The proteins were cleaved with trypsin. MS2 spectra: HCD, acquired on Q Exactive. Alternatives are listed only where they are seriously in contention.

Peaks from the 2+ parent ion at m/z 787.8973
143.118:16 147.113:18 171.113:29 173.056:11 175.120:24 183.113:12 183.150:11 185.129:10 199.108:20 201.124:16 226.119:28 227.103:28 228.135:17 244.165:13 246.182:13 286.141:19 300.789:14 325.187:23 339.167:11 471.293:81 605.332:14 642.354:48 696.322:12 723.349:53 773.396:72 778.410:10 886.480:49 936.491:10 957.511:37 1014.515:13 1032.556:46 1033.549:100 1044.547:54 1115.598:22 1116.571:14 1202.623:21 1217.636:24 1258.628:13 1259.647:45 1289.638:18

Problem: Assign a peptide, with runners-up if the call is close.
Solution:
1. GDLSSASAIMGNPQVK | 99%

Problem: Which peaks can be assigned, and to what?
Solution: y1 147.113 | b2 173.056 | LS-H2O internal 183.113 | AI internal 185.129 | LS internal 201.124 | PQ internal 226.119 | QV internal 228.135 | y2 246.182 | b3 286.141 | PQV internal 325.187 | y4 471.293 | y6 642.354 | y7 773.396 | y8 886.480 | y9 957.511 | y10 1044.547 | y11 1115.598 | y12 1202.623 | y13 1289.638

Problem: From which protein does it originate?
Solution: Hemoglobin subunit beta-2 (P11517), residues 47 to 62.